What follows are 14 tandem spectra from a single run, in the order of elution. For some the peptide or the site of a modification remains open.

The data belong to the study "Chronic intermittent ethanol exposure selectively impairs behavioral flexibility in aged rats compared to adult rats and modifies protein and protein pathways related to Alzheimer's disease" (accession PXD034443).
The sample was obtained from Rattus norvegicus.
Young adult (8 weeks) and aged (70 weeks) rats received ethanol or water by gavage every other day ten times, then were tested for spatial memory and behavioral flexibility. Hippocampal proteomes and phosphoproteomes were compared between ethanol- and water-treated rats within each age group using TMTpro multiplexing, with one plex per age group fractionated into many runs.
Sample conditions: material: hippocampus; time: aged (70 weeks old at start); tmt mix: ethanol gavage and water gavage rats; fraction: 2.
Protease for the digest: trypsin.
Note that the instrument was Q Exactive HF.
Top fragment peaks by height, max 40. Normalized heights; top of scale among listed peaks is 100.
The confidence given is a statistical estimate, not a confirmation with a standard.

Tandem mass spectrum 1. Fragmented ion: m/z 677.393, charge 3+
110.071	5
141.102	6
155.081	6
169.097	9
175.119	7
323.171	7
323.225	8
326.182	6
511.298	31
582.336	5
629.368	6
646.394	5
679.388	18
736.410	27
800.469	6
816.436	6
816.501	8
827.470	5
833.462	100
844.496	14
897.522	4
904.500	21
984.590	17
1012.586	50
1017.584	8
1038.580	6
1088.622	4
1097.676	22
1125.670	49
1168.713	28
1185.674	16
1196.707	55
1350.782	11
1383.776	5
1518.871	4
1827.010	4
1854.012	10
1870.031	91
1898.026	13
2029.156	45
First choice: [TMTpro]-RGQPTPALAPGPAPAPAR with an M+1 precursor
Estimated confidence: 99%
Elemental formula: C84[13C]7H150N26[15N]2O24 | Matched intensity: 80%
Assigned peaks: 141.102 internal PA-28, 155.081 internal PG, 169.097 internal PA, 175.119 y1, 323.171 internal APGP, 326.182 y3-17, 511.298 y5, 582.336 y6, 629.368 b3-17, 646.394 b3, 679.388 y7, 736.410 y8, 816.436 y9-17, 816.501 a5, 827.470 b5-17, 833.462 y9, 844.496 b5, 904.500 y10, 984.590 a7, 1012.586 b7, 1017.584 y11, 1088.622 y12, 1097.676 a8, 1125.670 b8, 1168.713 a9, 1185.674 y13, 1196.707 b9, 1350.782 b11, 1383.776 y15, 1518.871 b13, 2029.156 p

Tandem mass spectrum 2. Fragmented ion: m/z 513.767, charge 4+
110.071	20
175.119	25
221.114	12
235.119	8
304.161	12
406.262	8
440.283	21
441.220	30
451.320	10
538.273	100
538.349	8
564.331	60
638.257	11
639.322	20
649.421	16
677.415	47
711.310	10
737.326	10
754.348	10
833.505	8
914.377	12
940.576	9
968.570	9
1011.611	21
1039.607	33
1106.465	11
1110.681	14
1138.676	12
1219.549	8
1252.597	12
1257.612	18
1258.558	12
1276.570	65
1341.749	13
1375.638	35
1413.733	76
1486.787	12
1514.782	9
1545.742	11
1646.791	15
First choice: not identified

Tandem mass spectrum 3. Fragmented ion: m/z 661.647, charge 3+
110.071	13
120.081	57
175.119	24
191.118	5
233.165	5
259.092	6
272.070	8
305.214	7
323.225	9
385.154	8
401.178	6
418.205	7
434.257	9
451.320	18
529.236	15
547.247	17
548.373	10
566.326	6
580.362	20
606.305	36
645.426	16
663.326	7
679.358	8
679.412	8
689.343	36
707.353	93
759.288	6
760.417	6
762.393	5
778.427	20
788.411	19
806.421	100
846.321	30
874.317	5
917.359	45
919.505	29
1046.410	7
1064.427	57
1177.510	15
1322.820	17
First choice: [TMTpro]-EGDTVIFASDD[Dehydrated]EQDR
Estimated confidence: 35%
Runners-up: [TMTpro]-EGDTVIFASD[Dehydrated]DEQDR [35%]; [TMTpro]-EGDTVIFAS[Dehydrated]DDEQDR [10%]; [TMTpro]-EGDTVIFASDDE[Dehydrated]QDR [5%]
Too few site-determining ions to place the modification firmly.
Assigned peaks for the leading candidate: 120.081 immonium F, 175.119 y1, 305.214 whole tag, 401.178 y3-17, 418.205 y3, 434.257 b1, 529.236 y4-18, 547.247 y4, 606.305 b3, 679.358 a4, 689.343 b4-18, 707.353 b4, 759.288 y6, 778.427 a5, 788.411 b5-18, 806.421 b5, 846.321 y7, 917.359 y8, 919.505 b6, 1046.410 y9-18, 1064.427 y9, 1177.510 y10

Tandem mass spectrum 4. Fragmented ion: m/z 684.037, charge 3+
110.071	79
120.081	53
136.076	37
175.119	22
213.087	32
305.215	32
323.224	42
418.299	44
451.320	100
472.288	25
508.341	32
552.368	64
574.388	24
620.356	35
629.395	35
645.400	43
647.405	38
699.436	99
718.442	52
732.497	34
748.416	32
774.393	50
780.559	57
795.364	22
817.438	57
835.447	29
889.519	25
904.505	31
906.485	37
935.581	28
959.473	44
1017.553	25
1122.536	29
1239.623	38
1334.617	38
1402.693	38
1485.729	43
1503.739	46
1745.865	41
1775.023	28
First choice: [TMTpro]-LSDQSASSN[Deamidated]GVFTK[TMTpro]
Estimated confidence: 90%
Elemental formula: C76[13C]14H146N18[15N]4O31 | Matched intensity: 35%
Assigned peaks: 120.081 immonium F, 305.215 whole tag, 418.299 b1, 451.320 y1, 552.368 y2, 620.356 b3, 699.436 y3, 748.416 b4, 817.438 b5-18, 835.447 b5, 906.485 b6

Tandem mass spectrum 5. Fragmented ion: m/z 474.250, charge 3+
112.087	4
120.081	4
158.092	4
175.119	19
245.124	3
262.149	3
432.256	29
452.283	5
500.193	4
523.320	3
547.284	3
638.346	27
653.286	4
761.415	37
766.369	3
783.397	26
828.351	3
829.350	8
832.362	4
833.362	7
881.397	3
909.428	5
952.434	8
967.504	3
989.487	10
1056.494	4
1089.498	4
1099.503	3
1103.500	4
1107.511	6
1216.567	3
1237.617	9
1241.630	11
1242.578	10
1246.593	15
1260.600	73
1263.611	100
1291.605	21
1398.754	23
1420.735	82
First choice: [TMTpro]-FADLTDVASR with a sodium ion in place of a proton (+21.982 Da) (unlocalised)
Estimated confidence: 90%
Assigned peaks: 112.087 immonium R-17, 120.081 immonium F, 158.092 y1-17, 175.119 y1, 245.124 y2-17, 262.149 y2, 432.256 y4, 452.283 b1, 523.320 b2, 547.284 y5, 761.415 y7, 881.397 y8-17, 952.434 y9-17, 989.487 b6, 1420.735 p

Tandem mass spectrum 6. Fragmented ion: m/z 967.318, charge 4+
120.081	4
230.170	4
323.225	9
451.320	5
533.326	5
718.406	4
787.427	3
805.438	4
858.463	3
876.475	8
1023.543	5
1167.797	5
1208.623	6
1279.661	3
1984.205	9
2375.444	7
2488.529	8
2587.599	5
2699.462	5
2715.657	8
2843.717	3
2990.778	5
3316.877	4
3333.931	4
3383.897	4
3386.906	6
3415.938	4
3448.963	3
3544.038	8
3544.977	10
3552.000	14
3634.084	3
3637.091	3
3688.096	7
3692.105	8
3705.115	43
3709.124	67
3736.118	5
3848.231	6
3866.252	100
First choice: [TMTpro]-LDNASAFQGAVISPHYDSLLVK[TMTpro]VIAHGK[TMTpro] with an M+3 precursor
Estimated confidence: 90%
Elemental formula: C158[13C]21H287N39[15N]6O48 | Matched intensity: 12%
Assigned peaks: 120.081 immonium F, 451.320 y1, 533.326 b2, 718.406 b4, 787.427 b5-18, 805.438 b5, 858.463 b6-18, 876.475 b6, 1023.543 b7, 1208.623 b9, 1279.661 b10

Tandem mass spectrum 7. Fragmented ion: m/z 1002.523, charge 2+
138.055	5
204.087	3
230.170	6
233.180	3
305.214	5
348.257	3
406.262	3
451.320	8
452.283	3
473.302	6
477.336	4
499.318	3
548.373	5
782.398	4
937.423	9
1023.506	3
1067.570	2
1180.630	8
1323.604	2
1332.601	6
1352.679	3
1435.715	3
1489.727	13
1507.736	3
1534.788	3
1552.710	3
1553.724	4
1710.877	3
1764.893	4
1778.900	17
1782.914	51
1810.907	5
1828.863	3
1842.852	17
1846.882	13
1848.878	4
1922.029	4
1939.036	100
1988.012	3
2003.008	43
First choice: [TMTpro]-TVM[Oxidation]GDFAQFVDK[TMTpro] plus a sodium ion in place of a proton (+21.982 Da), site not determined
Estimated confidence: 35%
Assigned peaks: 305.214 whole tag, 406.262 b1, 451.320 y1, 477.336 a2, 1180.630 y7, 1352.679 y9, 1435.715 y10-64, 1489.727 b11-64, 1534.788 y11-64, 1553.724 b11

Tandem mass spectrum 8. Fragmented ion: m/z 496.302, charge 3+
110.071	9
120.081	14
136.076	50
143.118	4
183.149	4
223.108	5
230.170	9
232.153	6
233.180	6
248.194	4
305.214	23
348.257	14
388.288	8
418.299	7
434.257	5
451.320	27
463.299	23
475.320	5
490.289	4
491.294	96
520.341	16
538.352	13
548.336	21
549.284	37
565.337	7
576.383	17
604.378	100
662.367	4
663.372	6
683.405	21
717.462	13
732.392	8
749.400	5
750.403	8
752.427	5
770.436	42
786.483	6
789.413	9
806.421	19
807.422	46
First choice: [TMTpro]-WLIDFGK[TMTpro]
Estimated confidence: 85%
Elemental formula: C60[13C]14H113N11[15N]4O16 | Matched intensity: 50%
Assigned peaks: 120.081 immonium F, 305.214 whole tag, 451.320 y1, 463.299 a1, 490.289 y6-17^2+, 491.294 b1, 576.383 a2, 604.378 b2, 717.462 b3, 752.427 y4-18, 770.436 y4

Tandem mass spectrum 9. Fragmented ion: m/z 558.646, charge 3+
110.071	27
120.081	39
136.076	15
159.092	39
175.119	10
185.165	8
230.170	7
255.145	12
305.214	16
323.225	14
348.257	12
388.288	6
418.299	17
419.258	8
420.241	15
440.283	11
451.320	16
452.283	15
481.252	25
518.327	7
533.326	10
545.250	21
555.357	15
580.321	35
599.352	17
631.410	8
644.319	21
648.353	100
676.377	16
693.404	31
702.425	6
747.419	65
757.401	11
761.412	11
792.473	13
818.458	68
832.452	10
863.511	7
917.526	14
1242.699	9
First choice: [TMTpro]-DLDVAVLVGS[Dehydrated]M[Oxidation]PR
Estimated confidence: 85%
Elemental formula: C67[13C]7H125N17[15N]2O22S | Matched intensity: 59%
Assigned peaks: 175.119 y1, 255.145 y2-17, 305.214 whole tag, 420.241 b1, 481.252 y5-64, 533.326 b2, 545.250 y5, 580.321 y6-64, 644.319 y6, 648.353 b3, 693.404 y7-64, 747.419 b4, 757.401 y7, 792.473 y8-64, 818.458 b5, 863.511 y9-64, 917.526 b6

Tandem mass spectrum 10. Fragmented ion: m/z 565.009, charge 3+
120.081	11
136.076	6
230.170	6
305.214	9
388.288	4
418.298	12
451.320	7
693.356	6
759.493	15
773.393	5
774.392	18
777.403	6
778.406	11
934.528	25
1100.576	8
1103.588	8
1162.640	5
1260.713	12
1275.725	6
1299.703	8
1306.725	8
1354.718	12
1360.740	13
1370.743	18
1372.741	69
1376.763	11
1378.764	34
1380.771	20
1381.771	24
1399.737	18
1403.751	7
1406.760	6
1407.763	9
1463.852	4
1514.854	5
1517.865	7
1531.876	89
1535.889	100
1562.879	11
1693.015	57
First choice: unidentified

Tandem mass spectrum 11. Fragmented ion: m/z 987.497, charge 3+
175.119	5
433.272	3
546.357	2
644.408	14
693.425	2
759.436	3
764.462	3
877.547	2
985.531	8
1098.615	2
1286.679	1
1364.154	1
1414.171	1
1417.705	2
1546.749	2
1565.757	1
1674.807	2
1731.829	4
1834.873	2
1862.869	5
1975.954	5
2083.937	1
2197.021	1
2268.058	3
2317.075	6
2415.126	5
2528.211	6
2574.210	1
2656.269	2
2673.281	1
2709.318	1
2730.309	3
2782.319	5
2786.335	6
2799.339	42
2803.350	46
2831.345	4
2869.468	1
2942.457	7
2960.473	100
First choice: [TMTpro]-QLFALSC[Carbamidomethyl]AAEEQGMLPEDLSGVIR plus a sodium ion in place of a proton (+21.982 Da), site not determined
Estimated confidence: 90%
Assigned peaks: 175.119 y1, 433.272 b1, 546.357 b2, 644.408 y6, 693.425 b3, 759.436 y7, 764.462 b4, 877.547 b5, 985.531 y9, 1098.615 y10, 1286.679 y12, 1417.705 b10, 1546.749 b11, 1674.807 b12, 1731.829 b13, 1834.873 a14, 1862.869 b14, 1975.954 b15, 2083.937 y19, 2197.021 y20, 2268.058 y21, 2317.075 b18, 2415.126 y22, 2528.211 y23, 2574.210 b21, 2656.269 b22-17, 2673.281 b22, 2960.473 p

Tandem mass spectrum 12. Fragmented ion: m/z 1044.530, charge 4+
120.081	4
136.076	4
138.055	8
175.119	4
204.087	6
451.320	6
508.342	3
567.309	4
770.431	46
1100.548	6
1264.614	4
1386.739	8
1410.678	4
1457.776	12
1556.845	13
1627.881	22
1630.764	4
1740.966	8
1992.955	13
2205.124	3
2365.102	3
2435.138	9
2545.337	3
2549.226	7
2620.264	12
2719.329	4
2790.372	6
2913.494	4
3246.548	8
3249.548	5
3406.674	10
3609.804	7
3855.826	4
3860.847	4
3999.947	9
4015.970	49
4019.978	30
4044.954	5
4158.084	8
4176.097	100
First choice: [TMTpro]-FDK[TMTpro]EEEAVAIANAADVGLAGYFYSQDPAQIWR plus a sodium ion in place of a proton (+21.982 Da), site not determined
Estimated confidence: 40%
Assigned peaks: 120.081 immonium F, 136.076 immonium Y, 175.119 y1, 567.309 b2, 770.431 y6, 1100.548 y9, 1386.739 b6, 1410.678 y11, 1457.776 b7, 1556.845 b8, 1627.881 b9, 1630.764 y13, 1740.966 b10, 2205.124 b15, 2435.138 y22, 2545.337 b19

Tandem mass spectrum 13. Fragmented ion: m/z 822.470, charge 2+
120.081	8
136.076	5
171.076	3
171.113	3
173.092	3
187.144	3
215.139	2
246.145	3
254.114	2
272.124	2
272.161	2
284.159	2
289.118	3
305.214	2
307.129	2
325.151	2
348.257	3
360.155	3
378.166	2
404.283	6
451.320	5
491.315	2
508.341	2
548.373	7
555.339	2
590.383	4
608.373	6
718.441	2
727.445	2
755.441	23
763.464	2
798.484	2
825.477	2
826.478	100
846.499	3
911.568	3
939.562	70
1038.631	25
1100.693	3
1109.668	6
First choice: [TMTpro]-VFGFAIVATSTLN
Estimated confidence: 99%
Elemental formula: C71[13C]7H123N15[15N]2O21 | Matched intensity: 82%
Assigned peaks: 120.081 immonium F, 171.113 internal VA, 173.092 internal AT, 187.144 internal TL-28, 215.139 internal TL, 246.145 y2, 272.161 internal VAT, 305.214 whole tag, 404.283 b1, 608.373 b3, 727.445 a4, 755.441 b4, 798.484 a5, 826.478 b5, 911.568 a6, 939.562 b6, 1038.631 b7, 1109.668 b8

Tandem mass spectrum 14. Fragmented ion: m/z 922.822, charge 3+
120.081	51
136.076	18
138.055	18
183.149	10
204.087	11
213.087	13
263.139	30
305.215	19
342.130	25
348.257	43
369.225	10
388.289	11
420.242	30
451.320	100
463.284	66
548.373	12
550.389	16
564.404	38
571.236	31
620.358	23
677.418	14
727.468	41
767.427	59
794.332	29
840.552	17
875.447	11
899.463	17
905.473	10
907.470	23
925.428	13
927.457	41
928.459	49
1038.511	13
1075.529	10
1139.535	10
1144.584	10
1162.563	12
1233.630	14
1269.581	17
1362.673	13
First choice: [TMTpro]-DC[Trioxidation]PSGILNLEEFQQLYIK[TMTpro]
Estimated confidence: 40%
Assigned peaks: 120.081 immonium F, 136.076 immonium Y, 305.215 whole tag, 420.242 b1, 451.320 y1, 564.404 y2, 571.236 b2, 727.468 y3, 794.332 b5-18, 840.552 y4, 925.428 b6, 1038.511 b7